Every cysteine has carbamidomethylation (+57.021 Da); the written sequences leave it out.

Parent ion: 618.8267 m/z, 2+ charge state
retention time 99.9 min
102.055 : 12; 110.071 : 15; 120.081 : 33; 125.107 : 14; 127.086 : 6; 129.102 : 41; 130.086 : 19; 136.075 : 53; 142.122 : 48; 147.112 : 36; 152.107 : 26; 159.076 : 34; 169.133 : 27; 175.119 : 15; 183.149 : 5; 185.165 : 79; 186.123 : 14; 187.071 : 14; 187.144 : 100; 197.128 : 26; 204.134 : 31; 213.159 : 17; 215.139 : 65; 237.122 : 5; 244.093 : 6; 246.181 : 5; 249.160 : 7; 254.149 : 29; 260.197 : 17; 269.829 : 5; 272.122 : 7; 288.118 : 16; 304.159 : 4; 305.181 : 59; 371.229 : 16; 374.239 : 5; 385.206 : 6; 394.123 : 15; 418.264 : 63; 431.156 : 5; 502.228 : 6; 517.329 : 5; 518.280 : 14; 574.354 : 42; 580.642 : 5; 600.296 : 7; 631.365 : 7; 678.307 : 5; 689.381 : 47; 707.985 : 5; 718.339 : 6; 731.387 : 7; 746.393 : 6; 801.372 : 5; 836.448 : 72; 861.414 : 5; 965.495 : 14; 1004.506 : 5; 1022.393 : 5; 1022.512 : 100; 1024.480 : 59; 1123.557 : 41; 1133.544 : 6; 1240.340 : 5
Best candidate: LTGEFDGVLTGK, 99%
Error: -0.7 ppm
Explained intensity: 71%
Bond coverage: 11 of 11
Precursor neutral mass: 1235.639 Da
Order taken from the database: none
Labelled peaks:
102.06  imm. E
120.08  imm. F
129.10  y1-H2O
130.09  y1-NH3
147.11  y1
159.08  int(TG)
185.17  int(VL-CO)
186.12  y2-H2O
187.07  int(GE)
187.14  a2
197.13  b2-H2O
204.13  y2
213.16  int(VL)
215.14  b2
254.15  b3-H2O
272.12  int(DGV)
288.12  int(TGE)
305.18  y3
371.23  int(GVLT)
385.21  int(DGVL)
418.26  y4
517.33  y5
574.35  y6
689.38  y7
801.37  b8-H2O
836.45  y8
965.50  y9
1004.51  y10-H2O
1022.51  y10
1123.56  y11

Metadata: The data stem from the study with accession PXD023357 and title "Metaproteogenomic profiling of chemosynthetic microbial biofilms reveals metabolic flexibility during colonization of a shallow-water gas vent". Sample conditions: organism: microbial mat metagenome (Epsilon- and Gammaproteobacteria); material: filamentous microbial biofilm; setting: shallow-water marine gas vent, about 3 m depth; extract: total protein, Laemmli buffer and urea, in-gel trypsin digest; method: label-free nanoLC-MS/MS, C18, Q Exactive HF, data-dependent acquisition. The digesting enzyme was trypsin.